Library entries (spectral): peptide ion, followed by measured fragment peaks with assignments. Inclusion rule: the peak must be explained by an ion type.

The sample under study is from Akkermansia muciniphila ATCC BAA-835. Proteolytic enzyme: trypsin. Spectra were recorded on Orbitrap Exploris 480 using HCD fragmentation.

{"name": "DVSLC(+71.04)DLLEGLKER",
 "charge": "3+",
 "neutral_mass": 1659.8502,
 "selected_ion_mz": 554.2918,
 "mass": [173.128, 175.119, 187.108, 201.123, 215.102, 284.124, 290.080, 302.134, 403.165, 432.254, 479.288, 536.805, 548.609, 602.362, 615.316, 623.826, 680.365, 723.884, 731.402, 844.484, 957.575, 1072.604, 1246.650],
 "i": [24.89, 9.78, 100.00, 7.65, 21.46, 8.33, 12.56, 6.43, 14.12, 7.12, 6.68, 10.79, 4.99, 23.73, 6.14, 52.10, 16.46, 40.16, 34.06, 28.34, 14.89, 19.15, 15.34],
 "ion": ["internal-SL-CO", "y1", "a2", "internal-SL", "b2", "b3-H2O", "internal-C(+71.04)D", "b3", "internal-LC(+71.04)D", "y3", "y8 2+", "y9 2+", "precursor-NH3 3+", "y5", "y10-NH3 2+", "y10 2+", "y11 2+", "y12 2+", "y6", "y7", "y8", "y9", "y10"]}
Assignment confidence: 0.90